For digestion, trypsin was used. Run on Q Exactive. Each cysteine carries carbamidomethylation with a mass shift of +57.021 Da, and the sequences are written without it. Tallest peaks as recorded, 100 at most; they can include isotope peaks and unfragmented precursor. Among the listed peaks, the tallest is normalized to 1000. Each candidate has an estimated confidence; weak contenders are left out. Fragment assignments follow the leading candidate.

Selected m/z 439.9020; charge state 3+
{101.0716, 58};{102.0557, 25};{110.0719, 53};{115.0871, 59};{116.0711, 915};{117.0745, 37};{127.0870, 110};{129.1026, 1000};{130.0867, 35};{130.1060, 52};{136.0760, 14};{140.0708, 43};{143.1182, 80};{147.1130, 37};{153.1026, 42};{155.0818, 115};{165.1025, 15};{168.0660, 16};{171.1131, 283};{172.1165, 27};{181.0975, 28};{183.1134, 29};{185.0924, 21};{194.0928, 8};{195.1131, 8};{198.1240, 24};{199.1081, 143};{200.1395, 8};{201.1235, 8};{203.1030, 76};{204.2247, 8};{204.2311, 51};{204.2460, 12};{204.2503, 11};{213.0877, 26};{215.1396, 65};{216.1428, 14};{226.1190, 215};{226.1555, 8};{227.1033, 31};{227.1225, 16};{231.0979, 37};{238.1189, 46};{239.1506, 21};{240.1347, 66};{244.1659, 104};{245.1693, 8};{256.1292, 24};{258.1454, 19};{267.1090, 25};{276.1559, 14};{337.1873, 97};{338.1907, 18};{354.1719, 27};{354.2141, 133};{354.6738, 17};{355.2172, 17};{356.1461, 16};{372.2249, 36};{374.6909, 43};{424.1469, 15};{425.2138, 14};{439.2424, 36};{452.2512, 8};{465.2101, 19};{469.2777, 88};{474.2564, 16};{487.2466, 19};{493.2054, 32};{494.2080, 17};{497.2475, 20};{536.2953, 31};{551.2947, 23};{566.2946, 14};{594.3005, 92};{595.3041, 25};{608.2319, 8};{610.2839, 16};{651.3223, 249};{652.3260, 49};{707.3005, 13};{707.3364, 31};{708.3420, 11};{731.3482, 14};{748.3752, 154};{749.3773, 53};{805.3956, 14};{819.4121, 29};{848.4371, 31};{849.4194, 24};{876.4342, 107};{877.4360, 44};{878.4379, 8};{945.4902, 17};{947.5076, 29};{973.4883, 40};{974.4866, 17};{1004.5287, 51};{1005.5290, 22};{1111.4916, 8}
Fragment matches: -
Best candidate: unidentified